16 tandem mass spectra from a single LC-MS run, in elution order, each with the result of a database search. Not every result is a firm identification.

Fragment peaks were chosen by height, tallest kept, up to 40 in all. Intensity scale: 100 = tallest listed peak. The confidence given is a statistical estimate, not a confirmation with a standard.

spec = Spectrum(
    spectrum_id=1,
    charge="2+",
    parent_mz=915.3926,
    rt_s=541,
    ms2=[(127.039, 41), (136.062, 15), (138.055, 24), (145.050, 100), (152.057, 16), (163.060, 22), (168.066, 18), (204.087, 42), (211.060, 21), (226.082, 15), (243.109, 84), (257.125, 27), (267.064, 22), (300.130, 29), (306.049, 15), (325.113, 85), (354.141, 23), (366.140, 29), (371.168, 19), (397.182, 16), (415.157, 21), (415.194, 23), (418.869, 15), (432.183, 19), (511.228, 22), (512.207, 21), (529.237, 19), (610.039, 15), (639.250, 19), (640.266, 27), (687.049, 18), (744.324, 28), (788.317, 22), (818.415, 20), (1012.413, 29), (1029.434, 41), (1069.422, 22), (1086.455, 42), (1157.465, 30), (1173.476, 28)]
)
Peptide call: ASQQNQSGPSGNNQNQGN
Posterior probability: 90%
Peak identities: 300.130 y3-H2O; 371.168 internal QQN; 397.182 b4-H2O; 415.157 y4-NH3; 415.194 b4; 432.183 y4; 511.228 b5-H2O; 512.207 b5-NH3; 529.237 b5; 640.266 b6-NH3; 744.324 b7; 788.317 y7; 1012.413 y10-NH3; 1029.434 y10; 1069.422 y11-NH3; 1086.455 y11; 1173.476 y12

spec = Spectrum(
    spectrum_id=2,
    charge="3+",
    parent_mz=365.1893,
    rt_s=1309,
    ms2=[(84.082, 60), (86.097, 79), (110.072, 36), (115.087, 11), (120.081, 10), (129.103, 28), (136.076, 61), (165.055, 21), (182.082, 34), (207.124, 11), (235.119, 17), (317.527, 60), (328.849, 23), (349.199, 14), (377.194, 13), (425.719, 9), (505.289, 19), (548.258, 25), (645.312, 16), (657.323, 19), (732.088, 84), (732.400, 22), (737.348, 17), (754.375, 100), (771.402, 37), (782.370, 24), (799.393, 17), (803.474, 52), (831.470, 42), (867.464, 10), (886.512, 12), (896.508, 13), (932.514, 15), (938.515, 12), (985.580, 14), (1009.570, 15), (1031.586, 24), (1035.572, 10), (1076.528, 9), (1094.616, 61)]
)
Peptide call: KQHGNPHLY
Posterior probability: 90%
Peak identities: 84.082 immonium K-NH3; 86.097 immonium L/I; 110.072 immonium H; 136.076 immonium Y; 182.082 y1; 377.194 b3-NH3; 548.258 b5-NH3; 645.312 b6-NH3; 771.402 a7; 782.370 b7-NH3; 799.393 b7

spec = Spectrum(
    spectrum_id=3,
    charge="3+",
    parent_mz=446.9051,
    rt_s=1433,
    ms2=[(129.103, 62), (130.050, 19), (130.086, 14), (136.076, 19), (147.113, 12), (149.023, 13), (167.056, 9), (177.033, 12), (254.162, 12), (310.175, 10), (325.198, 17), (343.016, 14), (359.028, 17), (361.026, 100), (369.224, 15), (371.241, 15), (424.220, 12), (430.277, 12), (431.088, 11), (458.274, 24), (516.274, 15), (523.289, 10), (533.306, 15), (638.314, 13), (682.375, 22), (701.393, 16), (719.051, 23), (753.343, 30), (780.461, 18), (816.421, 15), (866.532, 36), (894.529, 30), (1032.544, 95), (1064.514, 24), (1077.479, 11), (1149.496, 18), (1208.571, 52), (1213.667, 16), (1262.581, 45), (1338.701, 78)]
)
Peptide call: RTLSKDDVNYK
Posterior probability: 99%
Peak identities: 129.103 y1-H2O; 130.086 y1-NH3; 136.076 immonium Y; 147.113 y1; 310.175 y2; 371.241 b3; 424.220 y3; 430.277 a4; 458.274 b4; 523.289 y4; 638.314 y5; 701.393 b6; 753.343 y6; 816.421 b7; 1338.701 prec

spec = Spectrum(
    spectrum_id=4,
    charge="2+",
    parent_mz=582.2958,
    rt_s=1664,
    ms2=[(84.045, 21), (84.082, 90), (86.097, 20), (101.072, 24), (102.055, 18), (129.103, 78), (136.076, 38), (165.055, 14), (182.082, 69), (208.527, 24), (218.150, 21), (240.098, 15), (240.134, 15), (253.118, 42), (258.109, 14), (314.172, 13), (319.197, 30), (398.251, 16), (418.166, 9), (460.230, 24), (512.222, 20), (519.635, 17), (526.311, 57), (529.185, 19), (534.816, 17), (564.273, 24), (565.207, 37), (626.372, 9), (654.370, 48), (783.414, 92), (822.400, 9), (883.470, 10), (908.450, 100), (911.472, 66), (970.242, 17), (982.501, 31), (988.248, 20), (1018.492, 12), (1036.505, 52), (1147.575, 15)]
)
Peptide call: RQLQQEQAY
Posterior probability: 99%
Peak identities: 84.045 immonium E-H2O; 86.097 immonium L/I; 101.072 immonium Q; 102.055 immonium E; 136.076 immonium Y; 182.082 y1; 253.118 y2; 398.251 b3; 526.311 b4; 626.372 a5; 654.370 b5; 783.414 b6; 911.472 b7; 982.501 b8

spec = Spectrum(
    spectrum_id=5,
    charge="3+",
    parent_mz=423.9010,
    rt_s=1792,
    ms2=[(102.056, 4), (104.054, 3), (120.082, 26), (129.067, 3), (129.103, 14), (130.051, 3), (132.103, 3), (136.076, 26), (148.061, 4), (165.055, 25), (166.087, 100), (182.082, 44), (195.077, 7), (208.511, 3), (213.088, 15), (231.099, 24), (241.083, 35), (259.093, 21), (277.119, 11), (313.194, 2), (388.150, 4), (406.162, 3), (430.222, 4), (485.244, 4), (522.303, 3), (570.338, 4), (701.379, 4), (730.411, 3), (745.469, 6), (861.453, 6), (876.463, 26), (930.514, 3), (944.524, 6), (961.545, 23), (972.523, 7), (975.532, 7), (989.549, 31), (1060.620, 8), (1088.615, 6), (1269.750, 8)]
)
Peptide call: KMKKSSGEIVY
Posterior probability: 90%
Peak identities: 102.056 immonium E; 104.054 immonium M; 136.076 immonium Y; 182.082 y1; 430.222 b8-NH3++; 876.463 b8; 961.545 a9; 972.523 b9-NH3; 989.549 b9; 1060.620 a10; 1088.615 b10

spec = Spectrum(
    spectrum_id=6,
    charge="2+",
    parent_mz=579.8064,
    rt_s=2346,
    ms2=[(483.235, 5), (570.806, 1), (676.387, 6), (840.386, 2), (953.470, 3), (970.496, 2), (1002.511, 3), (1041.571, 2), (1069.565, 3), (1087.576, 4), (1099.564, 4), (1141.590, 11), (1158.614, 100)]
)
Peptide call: RPNDSRMLVA
Posterior probability: 90%
Peak identities: 483.235 b4; 570.806 prec-H2O++; 676.387 y6; 840.386 b7-NH3; 953.470 b8-NH3; 970.496 b8; 1002.511 y9; 1041.571 a9; 1069.565 b9; 1158.614 prec

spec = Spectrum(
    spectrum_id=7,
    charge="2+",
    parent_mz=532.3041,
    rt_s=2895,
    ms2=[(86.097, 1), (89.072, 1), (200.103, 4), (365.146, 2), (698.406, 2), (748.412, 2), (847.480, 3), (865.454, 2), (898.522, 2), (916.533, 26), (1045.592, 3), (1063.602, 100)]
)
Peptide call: AQVSRRISF
Posterior probability: 90%
Peak identities: 86.097 immonium L/I; 200.103 b2; 698.406 b6; 748.412 y6-NH3; 847.480 y7-NH3; 898.522 b8; 1063.602 prec

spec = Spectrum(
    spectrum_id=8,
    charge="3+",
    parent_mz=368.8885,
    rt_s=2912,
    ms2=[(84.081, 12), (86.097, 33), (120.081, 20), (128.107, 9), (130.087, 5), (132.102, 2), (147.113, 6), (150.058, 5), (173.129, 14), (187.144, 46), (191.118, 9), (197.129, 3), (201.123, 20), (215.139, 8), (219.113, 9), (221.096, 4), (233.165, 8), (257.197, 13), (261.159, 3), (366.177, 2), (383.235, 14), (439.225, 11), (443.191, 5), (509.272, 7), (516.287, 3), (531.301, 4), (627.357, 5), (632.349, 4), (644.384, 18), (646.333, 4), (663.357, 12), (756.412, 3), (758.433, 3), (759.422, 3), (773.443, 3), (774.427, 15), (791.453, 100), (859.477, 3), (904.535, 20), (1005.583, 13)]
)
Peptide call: VTIFIRGGNK
Posterior probability: 99%
Peak identities: 84.081 immonium K-NH3; 86.097 immonium L/I; 120.081 immonium F; 130.087 y1-NH3; 147.113 y1; 173.129 a2; 187.144 internal TI-CO; 197.129 internal TI-H2O; 201.123 b2; 215.139 internal TI; 261.159 y2; 531.301 y5; 627.357 y6-NH3; 644.384 y6; 774.427 y7-NH3; 791.453 y7; 904.535 y8; 1005.583 y9

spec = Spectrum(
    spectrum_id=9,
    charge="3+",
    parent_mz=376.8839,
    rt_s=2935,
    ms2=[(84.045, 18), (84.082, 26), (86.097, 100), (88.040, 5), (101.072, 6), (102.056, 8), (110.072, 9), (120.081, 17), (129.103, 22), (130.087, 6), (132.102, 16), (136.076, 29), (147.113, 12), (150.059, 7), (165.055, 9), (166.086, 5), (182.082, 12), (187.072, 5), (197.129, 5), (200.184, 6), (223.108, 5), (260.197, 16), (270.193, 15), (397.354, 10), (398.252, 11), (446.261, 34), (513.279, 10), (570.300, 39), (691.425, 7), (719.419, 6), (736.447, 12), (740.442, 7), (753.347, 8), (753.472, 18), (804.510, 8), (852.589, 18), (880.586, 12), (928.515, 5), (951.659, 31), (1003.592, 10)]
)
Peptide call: RIQDGLGELK
Posterior probability: 99%
Peak identities: 84.045 immonium E-H2O; 84.082 immonium K-NH3; 86.097 immonium L/I; 88.040 immonium D; 101.072 immonium Q; 102.056 immonium E; 129.103 y1-H2O; 130.087 y1-NH3; 147.113 y1; 187.072 internal GE; 260.197 y2; 270.193 b2; 398.252 b3; 446.261 y4; 513.279 b4; 570.300 b5

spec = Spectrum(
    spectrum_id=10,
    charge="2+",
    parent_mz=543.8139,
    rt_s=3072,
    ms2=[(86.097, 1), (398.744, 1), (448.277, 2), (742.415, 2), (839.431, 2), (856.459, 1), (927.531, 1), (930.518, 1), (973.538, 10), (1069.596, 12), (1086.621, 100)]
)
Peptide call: RAMQVRNVL
Posterior probability: 90%
Peak identities: 86.097 immonium L/I; 742.415 b6; 839.431 b7-NH3; 856.459 b7; 930.518 y8; 1086.621 prec

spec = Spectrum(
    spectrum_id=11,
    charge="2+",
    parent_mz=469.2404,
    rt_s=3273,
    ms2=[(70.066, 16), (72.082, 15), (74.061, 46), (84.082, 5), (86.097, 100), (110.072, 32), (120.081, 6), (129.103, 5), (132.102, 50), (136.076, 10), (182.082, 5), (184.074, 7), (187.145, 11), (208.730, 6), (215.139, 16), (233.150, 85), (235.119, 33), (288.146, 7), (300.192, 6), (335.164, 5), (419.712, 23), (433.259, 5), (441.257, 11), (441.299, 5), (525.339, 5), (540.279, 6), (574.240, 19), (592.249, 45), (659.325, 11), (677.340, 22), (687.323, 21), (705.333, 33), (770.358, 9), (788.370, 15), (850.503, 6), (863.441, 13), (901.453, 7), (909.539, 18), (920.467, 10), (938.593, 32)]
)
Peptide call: HPADNGLTL
Posterior probability: 99%
Peak identities: 70.066 immonium P; 74.061 immonium T; 86.097 immonium L/I; 110.072 immonium H; 132.102 y1; 215.139 y2-H2O; 233.150 y2; 235.119 b2; 288.146 b3-H2O; 574.240 b6-H2O; 592.249 b6; 677.340 a7; 687.323 b7-H2O; 705.333 b7; 788.370 b8-H2O

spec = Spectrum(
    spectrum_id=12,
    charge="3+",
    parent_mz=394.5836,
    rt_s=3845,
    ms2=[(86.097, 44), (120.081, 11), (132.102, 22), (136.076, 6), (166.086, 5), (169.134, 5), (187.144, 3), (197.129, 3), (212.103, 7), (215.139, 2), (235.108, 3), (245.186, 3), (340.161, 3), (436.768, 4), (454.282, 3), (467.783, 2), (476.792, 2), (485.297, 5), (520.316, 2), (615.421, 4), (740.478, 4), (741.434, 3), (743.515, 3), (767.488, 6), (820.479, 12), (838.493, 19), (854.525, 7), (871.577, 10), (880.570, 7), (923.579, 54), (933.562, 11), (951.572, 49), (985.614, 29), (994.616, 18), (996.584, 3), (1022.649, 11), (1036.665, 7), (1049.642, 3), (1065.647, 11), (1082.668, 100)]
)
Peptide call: VPNQKRLTLL
Posterior probability: 99%
Peak identities: 86.097 immonium L/I; 132.102 y1; 169.134 a2; 187.144 internal LT-CO; 197.129 b2; 212.103 internal PN; 215.139 internal LT; 245.186 y2; 340.161 internal PNQ; 615.421 y5; 743.515 y6; 871.577 y7; 985.614 y8; 1065.647 y9-NH3; 1082.668 y9

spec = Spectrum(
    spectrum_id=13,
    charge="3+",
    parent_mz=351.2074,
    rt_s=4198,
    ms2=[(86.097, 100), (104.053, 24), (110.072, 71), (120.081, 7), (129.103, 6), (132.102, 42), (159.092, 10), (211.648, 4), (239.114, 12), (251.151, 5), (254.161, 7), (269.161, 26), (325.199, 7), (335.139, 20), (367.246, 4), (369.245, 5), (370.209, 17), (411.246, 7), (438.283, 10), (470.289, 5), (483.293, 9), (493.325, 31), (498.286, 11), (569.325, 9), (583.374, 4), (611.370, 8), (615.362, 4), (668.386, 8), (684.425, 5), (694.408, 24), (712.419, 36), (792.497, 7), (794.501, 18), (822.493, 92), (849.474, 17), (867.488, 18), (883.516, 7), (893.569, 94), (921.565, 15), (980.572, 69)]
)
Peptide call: APRLMITHI
Posterior probability: 99%
Peak identities: 86.097 immonium L/I; 104.053 immonium M; 110.072 immonium H; 132.102 y1; 239.114 internal TH; 251.151 y2-H2O; 254.161 internal PR; 269.161 y2; 325.199 b3; 367.246 internal PRL; 370.209 y3; 438.283 b4; 483.293 y4; 498.286 internal PRLM; 569.325 b5; 611.370 internal PRLMI; 712.419 internal PRLMIT; 883.516 y7; 980.572 y8

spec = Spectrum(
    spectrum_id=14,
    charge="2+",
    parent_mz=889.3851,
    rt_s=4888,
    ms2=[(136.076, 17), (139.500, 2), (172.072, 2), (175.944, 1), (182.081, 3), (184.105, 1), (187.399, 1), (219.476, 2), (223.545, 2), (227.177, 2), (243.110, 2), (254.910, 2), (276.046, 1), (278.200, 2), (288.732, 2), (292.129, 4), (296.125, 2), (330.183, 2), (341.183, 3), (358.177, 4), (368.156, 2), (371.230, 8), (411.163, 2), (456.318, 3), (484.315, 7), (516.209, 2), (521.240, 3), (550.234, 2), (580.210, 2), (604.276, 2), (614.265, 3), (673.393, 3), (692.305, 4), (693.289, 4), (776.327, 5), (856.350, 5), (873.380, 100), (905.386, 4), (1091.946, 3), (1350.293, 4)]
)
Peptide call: YQNQGQWPPYYGNY
Posterior probability: 90%
Peak identities: 136.076 immonium Y; 172.072 internal GN; 182.081 y1; 243.110 internal QN; 292.129 b2; 296.125 y2; 358.177 internal PPY; 516.209 y4; 521.240 internal PPYY; 692.305 internal PPYYGN; 776.327 y6; 856.350 y7-NH3; 873.380 y7; 905.386 b7

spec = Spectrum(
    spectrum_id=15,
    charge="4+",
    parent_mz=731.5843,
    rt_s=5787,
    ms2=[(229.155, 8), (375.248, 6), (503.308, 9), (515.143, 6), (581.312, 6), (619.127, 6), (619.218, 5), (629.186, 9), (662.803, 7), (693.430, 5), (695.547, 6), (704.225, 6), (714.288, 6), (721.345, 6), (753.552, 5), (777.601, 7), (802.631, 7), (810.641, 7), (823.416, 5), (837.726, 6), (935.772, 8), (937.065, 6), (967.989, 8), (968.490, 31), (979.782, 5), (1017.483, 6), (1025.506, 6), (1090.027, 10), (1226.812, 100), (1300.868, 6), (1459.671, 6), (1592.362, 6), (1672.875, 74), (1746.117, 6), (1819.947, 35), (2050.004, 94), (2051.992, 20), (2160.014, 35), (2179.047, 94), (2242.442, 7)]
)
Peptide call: WDDDNVEDDFSNQLRAELEKHGYK
Posterior probability: 60%
Peak identities: 629.186 b5-NH3; 967.989 y16++; 1025.506 y17++; 1090.027 y18++; 1672.875 y14; 1819.947 y15; 2050.004 y17; 2179.047 y18

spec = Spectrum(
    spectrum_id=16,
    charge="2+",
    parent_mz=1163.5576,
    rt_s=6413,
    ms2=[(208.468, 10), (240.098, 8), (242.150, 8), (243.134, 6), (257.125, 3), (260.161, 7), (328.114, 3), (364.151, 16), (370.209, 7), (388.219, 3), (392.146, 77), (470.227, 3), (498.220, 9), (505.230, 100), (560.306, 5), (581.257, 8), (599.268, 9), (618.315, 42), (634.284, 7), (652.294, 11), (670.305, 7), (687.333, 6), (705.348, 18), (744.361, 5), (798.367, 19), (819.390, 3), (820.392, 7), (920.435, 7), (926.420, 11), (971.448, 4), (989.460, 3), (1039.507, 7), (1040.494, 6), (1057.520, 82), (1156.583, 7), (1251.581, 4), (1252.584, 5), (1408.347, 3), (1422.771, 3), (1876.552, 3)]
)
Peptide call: [Acetyl]-ADYLISGGTSYVPDDGLTAQQL
Posterior probability: 99%
Peak identities: 242.150 y2-H2O; 243.134 y2-NH3; 257.125 internal QQ; 260.161 y2; 328.114 internal PDD; 364.151 a3; 370.209 y3-H2O; 388.219 y3; 392.146 b3; 498.220 internal PDDGL; 505.230 b4; 560.306 y5; 599.268 internal PDDGLT; 618.315 b5; 687.333 b6-H2O; 705.348 b6; 744.361 b7-H2O; 819.390 b8; 920.435 b9; 989.460 b10-H2O; 1039.507 y10-H2O; 1040.494 y10-NH3; 1057.520 y10; 1156.583 y11; 1251.581 b12-H2O; 1252.584 b12-H2O 13C

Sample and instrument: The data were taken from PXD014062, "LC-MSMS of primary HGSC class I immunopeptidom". Sample organism: Homo sapiens. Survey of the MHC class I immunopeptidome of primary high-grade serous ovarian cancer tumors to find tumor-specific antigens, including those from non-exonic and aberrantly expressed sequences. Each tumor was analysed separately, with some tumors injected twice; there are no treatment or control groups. Recorded for this sample: material: ovarian tumor tissue; clinical group: high-grade serous ovarian carcinoma; extract: MHC class I immunoprecipitated peptides (W6/32). Digestion enzyme: none used. MS used: Q Exactive HF.